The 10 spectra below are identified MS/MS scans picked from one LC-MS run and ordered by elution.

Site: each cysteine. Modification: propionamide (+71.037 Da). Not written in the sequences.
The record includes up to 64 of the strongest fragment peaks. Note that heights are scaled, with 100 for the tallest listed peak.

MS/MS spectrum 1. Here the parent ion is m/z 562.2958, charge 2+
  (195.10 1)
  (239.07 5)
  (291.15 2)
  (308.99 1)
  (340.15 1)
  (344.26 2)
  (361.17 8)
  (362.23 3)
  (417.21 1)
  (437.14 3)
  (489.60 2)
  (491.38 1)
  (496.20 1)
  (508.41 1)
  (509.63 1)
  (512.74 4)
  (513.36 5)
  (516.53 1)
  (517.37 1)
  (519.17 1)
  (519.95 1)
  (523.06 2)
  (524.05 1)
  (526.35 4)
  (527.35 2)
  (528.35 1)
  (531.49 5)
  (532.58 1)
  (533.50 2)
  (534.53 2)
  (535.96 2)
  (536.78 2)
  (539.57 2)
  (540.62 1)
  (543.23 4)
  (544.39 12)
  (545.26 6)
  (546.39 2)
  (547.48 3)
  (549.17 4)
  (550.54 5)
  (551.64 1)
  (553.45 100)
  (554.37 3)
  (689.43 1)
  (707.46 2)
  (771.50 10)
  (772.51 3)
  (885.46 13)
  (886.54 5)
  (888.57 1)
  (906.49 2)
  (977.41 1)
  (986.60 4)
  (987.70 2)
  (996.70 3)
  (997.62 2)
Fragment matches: y8 at 771.50 | y9 at 885.46 | y10 at 986.60 | b2 at 239.07 | prec-H2O(2+) at 553.45 | y8 13C at 772.51 | y9 13C at 886.54 | y10 13C at 987.70
Candidates, best first:
1. HTNPTGVAQAK: 99%
Modifications: none
Elemental formula: C47H78N16O16
Bonds covered: 3 of 10
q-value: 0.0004

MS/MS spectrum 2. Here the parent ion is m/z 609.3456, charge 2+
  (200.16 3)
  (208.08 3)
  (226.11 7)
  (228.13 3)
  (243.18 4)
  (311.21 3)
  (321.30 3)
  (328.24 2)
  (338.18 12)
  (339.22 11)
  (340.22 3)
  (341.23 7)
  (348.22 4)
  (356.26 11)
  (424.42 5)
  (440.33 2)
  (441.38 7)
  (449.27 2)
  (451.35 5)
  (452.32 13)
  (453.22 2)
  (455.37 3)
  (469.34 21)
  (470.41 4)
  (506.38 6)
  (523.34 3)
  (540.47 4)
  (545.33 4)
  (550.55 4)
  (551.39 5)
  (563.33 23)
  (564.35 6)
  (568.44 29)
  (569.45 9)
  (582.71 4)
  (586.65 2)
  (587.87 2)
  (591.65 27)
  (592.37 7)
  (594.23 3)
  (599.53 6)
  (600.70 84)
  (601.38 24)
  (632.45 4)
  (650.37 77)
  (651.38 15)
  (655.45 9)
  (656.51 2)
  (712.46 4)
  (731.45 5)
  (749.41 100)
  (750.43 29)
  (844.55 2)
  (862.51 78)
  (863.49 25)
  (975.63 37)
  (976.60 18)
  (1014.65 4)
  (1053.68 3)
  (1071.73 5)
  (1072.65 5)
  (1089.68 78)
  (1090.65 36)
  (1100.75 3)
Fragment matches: y4 at 348.22 | y5 at 449.27 | y6 at 506.38 | y7 at 563.33 | y8 at 650.37 | y9 at 749.41 | y10 at 862.51 | y11 at 975.63 | y12 at 1089.68 | b2 at 243.18 | b3 at 356.26 | b4 at 469.34 | b5 at 568.44 | b6 at 655.45 | b7 at 712.46 | b11 at 1014.65 | y9-H2O at 731.45 | y10-H2O at 844.55 | y12-NH3 at 1072.65 | b2-NH3 at 226.11 | b3-H2O at 338.18 | b4-H2O at 451.35 | b4-NH3 at 452.32 | b5-H2O at 550.55 | b5-NH3 at 551.39 | b12-H2O at 1053.68 | a3 at 328.24 | a4 at 441.38 | a5 at 540.47 | prec-H2O(2+) at 600.70 | b4-NH3 13C at 453.22 | b4 13C at 470.41 | y7 13C at 564.35 | b5 13C at 569.45 | y8 13C at 651.38 | b6 13C at 656.51 | y9 13C at 750.43 | y10 13C at 863.49 | y11 13C at 976.60 | y12 13C at 1090.65
Candidates, best first:
1. KNIIVSGGTGSGK: 99%
Modifications: none
Elemental formula: C51H92N16O18
Bonds covered: 10 of 12
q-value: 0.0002

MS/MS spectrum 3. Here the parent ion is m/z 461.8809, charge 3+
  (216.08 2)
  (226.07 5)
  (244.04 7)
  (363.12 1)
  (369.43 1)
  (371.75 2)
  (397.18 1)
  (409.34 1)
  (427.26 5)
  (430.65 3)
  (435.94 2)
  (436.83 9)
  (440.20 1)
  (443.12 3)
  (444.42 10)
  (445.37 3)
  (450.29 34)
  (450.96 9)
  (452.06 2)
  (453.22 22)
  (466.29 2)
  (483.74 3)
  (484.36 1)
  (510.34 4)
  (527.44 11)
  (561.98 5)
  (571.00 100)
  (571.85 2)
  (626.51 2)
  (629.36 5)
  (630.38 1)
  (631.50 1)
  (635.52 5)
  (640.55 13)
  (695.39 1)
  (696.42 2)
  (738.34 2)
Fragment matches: y4 at 466.29 | y5 at 629.36 | y8(2+) at 483.74 | y9(2+) at 527.44 | y10(2+) at 571.00 | y11(2+) at 635.52 | b2 at 244.04 | b2-H2O at 226.07 | b8-H2O(2+) at 450.96 | a2 at 216.08 | y5 13C at 630.38
Candidates, best first:
1. NESSSHIYGYAR: 99%
Modifications: none
Elemental formula: C59H86N18O21
Bonds covered: 6 of 11
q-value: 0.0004

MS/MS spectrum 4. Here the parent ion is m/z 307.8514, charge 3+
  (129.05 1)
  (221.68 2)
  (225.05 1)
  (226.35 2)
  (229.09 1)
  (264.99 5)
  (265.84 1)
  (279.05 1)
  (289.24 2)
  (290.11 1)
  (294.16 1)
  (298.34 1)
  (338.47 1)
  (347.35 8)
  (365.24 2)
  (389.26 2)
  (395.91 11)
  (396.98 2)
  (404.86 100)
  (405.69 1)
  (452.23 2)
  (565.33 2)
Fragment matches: y5 at 565.33 | y6(2+) at 347.35 | y7(2+) at 404.86 | y7-H2O(2+) at 395.91
Candidates, best first:
1. IDKLSAFK: 99%
Modifications: none
Elemental formula: C43H72N10O12
Bonds covered: 3 of 7
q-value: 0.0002

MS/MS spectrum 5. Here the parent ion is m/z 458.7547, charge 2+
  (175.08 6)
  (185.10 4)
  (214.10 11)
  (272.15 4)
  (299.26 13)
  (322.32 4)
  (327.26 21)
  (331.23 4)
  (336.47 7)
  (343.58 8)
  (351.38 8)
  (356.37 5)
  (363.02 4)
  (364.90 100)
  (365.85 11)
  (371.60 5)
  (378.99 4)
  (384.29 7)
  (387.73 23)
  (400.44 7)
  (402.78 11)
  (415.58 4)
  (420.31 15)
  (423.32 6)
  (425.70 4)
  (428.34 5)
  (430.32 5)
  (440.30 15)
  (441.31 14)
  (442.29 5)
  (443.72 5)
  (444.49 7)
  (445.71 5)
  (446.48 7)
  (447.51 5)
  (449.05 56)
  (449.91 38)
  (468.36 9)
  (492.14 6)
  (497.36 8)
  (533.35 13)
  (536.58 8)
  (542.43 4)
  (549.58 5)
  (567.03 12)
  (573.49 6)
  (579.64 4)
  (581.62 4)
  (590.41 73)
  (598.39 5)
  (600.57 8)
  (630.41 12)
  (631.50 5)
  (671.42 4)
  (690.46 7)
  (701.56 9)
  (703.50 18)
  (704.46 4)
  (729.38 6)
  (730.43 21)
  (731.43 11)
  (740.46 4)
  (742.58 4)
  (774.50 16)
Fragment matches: y1 at 175.08 | y3 at 420.31 | y4 at 533.35 | y5 at 590.41 | y6 at 703.50 | y7 at 774.50 | y7(2+) at 387.73 | y8(2+) at 423.32 | b3 at 214.10 | b4 at 327.26 | b5 at 384.29 | b6 at 497.36 | b8 at 742.58 | a4 at 299.26 | y6 13C at 704.46
Candidates, best first:
1. AAALGLNMR: 99%
Modifications: none
Elemental formula: C38H69N13O11S
Bonds covered: 7 of 8
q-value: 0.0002

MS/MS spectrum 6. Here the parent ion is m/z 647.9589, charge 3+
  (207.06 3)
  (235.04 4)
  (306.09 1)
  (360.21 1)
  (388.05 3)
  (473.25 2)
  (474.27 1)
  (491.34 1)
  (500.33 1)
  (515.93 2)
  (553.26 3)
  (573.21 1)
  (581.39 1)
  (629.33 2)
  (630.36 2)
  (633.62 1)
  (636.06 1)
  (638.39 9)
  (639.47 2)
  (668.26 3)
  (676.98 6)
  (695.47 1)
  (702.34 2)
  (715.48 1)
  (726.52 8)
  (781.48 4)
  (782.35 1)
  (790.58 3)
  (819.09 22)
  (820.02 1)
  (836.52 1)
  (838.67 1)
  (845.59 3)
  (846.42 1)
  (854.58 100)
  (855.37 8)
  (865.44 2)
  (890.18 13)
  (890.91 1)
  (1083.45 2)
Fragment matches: y4 at 553.26 | y5 at 668.26 | y11(2+) at 676.98 | y12(2+) at 726.52 | y13(2+) at 790.58 | y14(2+) at 819.09 | y15(2+) at 854.58 | y16(2+) at 890.18 | b2 at 235.04 | y15-H2O(2+) at 845.59 | a2 at 207.06
Candidates, best first:
1. YAAGQVSTHDMLDYQDK: 99%
Modifications: none
Elemental formula: C83H124N22O30S
Bonds covered: 8 of 16
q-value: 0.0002

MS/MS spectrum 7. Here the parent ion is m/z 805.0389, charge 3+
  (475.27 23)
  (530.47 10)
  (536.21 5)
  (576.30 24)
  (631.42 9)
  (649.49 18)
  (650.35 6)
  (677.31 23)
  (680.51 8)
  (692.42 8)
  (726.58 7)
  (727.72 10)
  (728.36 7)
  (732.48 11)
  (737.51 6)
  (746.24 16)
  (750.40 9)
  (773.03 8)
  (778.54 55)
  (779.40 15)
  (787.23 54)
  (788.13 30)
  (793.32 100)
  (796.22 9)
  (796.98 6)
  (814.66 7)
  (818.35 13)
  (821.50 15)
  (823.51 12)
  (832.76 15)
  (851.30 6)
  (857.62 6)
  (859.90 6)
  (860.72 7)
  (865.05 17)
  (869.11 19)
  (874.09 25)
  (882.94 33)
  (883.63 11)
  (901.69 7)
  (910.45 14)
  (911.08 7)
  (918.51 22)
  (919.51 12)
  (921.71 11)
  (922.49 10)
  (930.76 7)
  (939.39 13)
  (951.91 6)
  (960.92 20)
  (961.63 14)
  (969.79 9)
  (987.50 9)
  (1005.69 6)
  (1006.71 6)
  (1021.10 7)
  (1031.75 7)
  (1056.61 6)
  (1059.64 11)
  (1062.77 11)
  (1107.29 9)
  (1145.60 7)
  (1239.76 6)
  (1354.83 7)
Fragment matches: y4 at 475.27 | y5 at 576.30 | y6 at 677.31 | y7 at 778.54 | y10 at 1059.64 | y10(2+) at 530.47 | y14(2+) at 746.24 | y16(2+) at 832.76 | y17(2+) at 882.94 | y18(2+) at 939.39 | y19(2+) at 1021.10 | y20(2+) at 1056.61 | y21(2+) at 1107.29 | b5 at 536.21 | b6 at 649.49 | b7 at 750.40 | b8 at 821.50 | b12 at 1239.76 | b13 at 1354.83 | b14(2+) at 726.58 | b16(2+) at 818.35 | b17(2+) at 869.11 | b21(2+) at 1062.77 | y14-H2O(2+) at 737.51 | y16-H2O(2+) at 823.51 | y17-H2O(2+) at 874.09 | b7-H2O at 732.48 | b18-H2O(2+) at 910.45 | y12(2+) or b6-H2O at 631.42 | b6 13C at 650.35 | y7 13C at 779.40
Candidates, best first:
1. AETAYITATDDSDPALTTTGQDR: 99%
Modifications: none
Elemental formula: C99H157N27O43
Bonds covered: 16 of 22
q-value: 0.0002

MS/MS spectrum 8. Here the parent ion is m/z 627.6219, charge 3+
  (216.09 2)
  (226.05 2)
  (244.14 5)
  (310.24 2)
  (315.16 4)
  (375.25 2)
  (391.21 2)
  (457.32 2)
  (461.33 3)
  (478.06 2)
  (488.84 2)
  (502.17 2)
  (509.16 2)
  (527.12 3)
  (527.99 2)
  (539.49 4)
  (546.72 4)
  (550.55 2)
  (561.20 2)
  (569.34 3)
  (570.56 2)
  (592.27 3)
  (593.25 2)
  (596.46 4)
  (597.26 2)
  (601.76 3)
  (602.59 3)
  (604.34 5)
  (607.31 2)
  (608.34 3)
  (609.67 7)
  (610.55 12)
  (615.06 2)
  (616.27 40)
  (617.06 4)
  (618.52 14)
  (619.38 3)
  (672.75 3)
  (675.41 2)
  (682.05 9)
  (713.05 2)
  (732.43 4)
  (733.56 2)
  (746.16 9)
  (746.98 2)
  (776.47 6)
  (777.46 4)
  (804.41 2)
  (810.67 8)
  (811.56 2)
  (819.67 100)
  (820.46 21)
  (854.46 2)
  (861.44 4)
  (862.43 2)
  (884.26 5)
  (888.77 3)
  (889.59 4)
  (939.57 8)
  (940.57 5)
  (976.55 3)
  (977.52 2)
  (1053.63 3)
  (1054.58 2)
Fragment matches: y2 at 310.24 | y3 at 457.32 | y4 at 604.34 | y5 at 732.43 | y6 at 861.44 | y7 at 976.55 | y8(2+) at 539.49 | y11(2+) at 682.05 | y12(2+) at 746.16 | y13(2+) at 819.67 | b2 at 244.14 | b3 at 391.21 | b5 at 616.27 | b7 at 804.41 | y13-H2O(2+) at 810.67 | y5 13C at 733.56 | y6 13C at 862.43 | y7 13C at 977.52
Candidates, best first:
1. NEFKPGMTDEQFFYK: 99%
Modifications: none
Elemental formula: C87H121N19O26S
Bonds covered: 11 of 14
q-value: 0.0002

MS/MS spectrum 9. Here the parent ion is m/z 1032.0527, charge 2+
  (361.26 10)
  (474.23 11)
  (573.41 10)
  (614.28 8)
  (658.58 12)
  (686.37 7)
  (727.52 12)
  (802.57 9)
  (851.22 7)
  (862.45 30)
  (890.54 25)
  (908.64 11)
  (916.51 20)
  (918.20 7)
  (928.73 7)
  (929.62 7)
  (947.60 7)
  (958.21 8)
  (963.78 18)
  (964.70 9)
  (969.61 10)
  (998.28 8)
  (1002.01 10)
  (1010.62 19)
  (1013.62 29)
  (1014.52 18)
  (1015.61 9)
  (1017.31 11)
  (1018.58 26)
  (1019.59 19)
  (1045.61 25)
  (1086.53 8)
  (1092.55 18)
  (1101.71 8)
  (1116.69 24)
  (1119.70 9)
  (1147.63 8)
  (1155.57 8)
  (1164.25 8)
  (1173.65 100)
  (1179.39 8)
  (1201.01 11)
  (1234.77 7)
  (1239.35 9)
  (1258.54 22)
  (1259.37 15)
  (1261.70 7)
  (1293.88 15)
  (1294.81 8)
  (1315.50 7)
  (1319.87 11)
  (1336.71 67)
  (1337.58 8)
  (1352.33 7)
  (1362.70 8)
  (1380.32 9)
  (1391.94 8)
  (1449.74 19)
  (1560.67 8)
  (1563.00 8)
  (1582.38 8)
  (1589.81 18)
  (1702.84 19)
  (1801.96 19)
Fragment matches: y3 at 361.26 | y4 at 474.23 | y5 at 573.41 | y7 at 802.57 | y8 at 916.51 | y9 at 1045.61 | y10 at 1116.69 | y11 at 1173.65 | y12 at 1336.71 | y13 at 1449.74 | y14 at 1563.00 | b5 at 614.28 | b6 at 727.52 | b7 at 890.54 | b8 at 947.60 | b9 at 1018.58 | b10 at 1147.63 | b11 at 1261.70 | b12 at 1362.70 | b14 at 1589.81 | b15 at 1702.84 | b16 at 1801.96 | y11-H2O at 1155.57 | b8-H2O at 929.62 | a7 at 862.45 | b9 13C at 1019.59 | y12 13C at 1337.58
Candidates, best first:
1. VCVQLLYGAENTQVIVSR: 99%
Modifications: only the fixed ones
Elemental formula: C90H151N25O28S
Bonds covered: 13 of 17
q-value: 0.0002

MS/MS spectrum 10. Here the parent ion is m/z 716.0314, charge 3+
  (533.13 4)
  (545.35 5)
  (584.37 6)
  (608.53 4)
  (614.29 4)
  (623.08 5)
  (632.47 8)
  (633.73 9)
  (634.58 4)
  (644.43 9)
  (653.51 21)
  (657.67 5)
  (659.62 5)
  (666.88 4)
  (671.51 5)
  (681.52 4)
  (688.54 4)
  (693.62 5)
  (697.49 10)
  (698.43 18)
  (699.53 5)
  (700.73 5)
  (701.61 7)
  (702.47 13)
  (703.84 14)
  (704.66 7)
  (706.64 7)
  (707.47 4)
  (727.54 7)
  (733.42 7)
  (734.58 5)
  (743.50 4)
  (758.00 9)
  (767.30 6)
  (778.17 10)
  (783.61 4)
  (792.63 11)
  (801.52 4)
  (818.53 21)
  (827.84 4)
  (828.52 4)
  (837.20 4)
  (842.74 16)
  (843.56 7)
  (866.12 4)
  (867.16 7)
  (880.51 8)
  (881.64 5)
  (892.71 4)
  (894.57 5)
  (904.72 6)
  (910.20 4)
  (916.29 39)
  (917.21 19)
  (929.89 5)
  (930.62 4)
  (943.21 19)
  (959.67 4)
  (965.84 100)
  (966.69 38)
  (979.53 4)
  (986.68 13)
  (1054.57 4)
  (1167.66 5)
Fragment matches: y5 at 545.35 | y6 at 632.47 | y7 at 733.42 | y8 at 880.51 | b12 at 1054.57 | b13 at 1167.66 | b14(2+) at 633.73 | b16(2+) at 758.00 | b21(2+) at 986.68 | y16-H2O(2+) at 818.53 | b15-H2O(2+) at 698.43 | b17-H2O(2+) at 792.63 | y8 13C at 881.64
Candidates, best first:
1. GLPAGPGAACGMIVFTSADAIR: 90%
Modifications: only the fixed ones
Elemental formula: C93H152N26O28S2
Bonds covered: 7 of 21
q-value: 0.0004

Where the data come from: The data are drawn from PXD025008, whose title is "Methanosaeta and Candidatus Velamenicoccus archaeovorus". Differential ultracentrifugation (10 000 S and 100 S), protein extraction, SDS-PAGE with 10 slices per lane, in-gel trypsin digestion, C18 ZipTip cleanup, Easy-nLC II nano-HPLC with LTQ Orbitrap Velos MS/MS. Sample details: run type: fraction series; organism: Methanosaeta and Candidatus Velamenicoccus archaeovorus (enrichment culture); material: cells; medium: methanogenic medium with limonene as carbon source; extract: 10 000 S pellet (10kS cells); fraction: gel slice 04. Digestion protease: trypsin. Recorded with CID fragmentation (instrument: LTQ Orbitrap Velos). Fragments were measured at unit resolution, so match them within 0.5 m/z.